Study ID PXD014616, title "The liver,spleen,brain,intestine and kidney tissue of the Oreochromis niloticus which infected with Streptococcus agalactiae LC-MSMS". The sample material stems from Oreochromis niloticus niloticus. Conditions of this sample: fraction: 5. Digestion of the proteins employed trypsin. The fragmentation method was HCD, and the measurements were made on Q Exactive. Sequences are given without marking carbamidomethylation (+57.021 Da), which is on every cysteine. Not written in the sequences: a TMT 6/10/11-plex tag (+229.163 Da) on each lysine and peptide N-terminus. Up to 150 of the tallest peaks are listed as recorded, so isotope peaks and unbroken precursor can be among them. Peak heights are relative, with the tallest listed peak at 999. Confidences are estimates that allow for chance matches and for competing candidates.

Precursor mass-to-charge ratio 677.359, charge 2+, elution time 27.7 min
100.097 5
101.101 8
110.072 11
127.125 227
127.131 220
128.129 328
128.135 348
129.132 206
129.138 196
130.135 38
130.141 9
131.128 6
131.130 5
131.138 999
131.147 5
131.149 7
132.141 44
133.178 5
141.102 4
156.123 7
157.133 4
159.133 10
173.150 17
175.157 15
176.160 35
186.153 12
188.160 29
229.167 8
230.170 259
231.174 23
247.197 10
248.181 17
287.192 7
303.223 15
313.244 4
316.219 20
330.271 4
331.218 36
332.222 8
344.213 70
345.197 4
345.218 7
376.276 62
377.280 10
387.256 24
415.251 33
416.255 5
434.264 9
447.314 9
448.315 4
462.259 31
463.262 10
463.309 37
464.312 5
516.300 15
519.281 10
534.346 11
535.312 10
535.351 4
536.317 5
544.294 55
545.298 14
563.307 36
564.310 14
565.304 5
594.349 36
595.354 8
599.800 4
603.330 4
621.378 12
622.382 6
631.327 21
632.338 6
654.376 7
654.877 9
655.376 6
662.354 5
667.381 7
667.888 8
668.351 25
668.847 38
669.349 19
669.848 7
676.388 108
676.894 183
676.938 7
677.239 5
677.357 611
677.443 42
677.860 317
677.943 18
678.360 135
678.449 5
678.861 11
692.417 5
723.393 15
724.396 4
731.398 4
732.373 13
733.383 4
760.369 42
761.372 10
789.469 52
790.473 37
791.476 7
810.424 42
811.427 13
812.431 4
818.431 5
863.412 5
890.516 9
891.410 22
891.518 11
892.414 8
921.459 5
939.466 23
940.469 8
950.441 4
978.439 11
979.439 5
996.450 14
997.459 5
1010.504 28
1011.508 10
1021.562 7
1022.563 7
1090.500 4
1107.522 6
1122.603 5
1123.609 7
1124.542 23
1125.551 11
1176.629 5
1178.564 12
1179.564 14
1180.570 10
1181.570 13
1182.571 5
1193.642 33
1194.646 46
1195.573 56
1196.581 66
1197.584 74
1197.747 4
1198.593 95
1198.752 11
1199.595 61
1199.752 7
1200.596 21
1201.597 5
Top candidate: NAESEMSK
Match confidence: high, 99%
Could also be: none found
Modified residues: only the fixed ones | Molecular formula: C50[13C]8H98N12[15N]2O20S | Calculated monoisotopic mass: 1352.7012 Da | Intensity explained: 74% | Protein: Desmoplakin a (DSP, I3JTG4) | Protein positions: 1195-1202 | Protein's organism: Oreochromis niloticus | Measured neutral mass: 1352.703 Da
Ion assignments: 127.125 -> reporter ion, 127.131 -> reporter ion, 128.129 -> reporter ion, 128.135 -> reporter ion, 129.132 -> reporter ion, 129.138 -> reporter ion, 130.135 -> reporter ion, 130.141 -> reporter ion, 131.130 -> reporter ion, 131.138 -> reporter ion, 131.147 -> reporter ion, 131.149 -> reporter ion, 132.141 -> reporter ion 13C, 230.170 -> cleaved tag, 231.174 -> cleaved tag 13C, 316.219 -> a1, 344.213 -> b1, 345.218 -> b1 13C, 376.276 -> y1, 377.280 -> y1 13C, 387.256 -> a2, 415.251 -> b2, 416.255 -> b2 13C, 463.309 -> y2, 464.312 -> y2 13C, 516.300 -> a3, 544.294 -> b3, 545.298 -> b3 13C, 594.349 -> y3, 595.354 -> y3 13C, 603.330 -> a4, 631.327 -> b4, 668.351 -> prec-H2O^2, 668.847 -> prec-NH3^2, 669.349 -> prec-NH3^2 13C, 669.848 -> prec-NH3^2 13C2, 677.357 -> prec^2, 677.860 -> prec^2 13C, 678.360 -> prec^2 13C2, 678.861 -> prec^2 13C3, 723.393 -> y4, 724.396 -> y4 13C, 732.373 -> a5, 733.383 -> a5 13C, 760.369 -> b5, 761.372 -> b5 13C, 810.424 -> y5, 811.427 -> y5 13C, 812.431 -> y5 13C2, 863.412 -> a6, 891.410 -> b6, 892.414 -> b6 13C, 921.459 -> y6-H2O, 939.466 -> y6, 940.469 -> y6 13C, 950.441 -> a7, 978.439 -> b7, 979.439 -> b7 13C, 1010.504 -> y7, 1011.508 -> y7 13C
Likely co-fragmented peptide: TMTPASSAK [z=2] - 447.314 -> y2, 462.259 -> b2, 534.346 -> y3, 563.307 -> b3, 621.378 -> y4, 692.417 -> y5, 731.398 -> b5, 789.469 -> y6, 818.431 -> b6, 890.516 -> y7, 1021.562 -> y8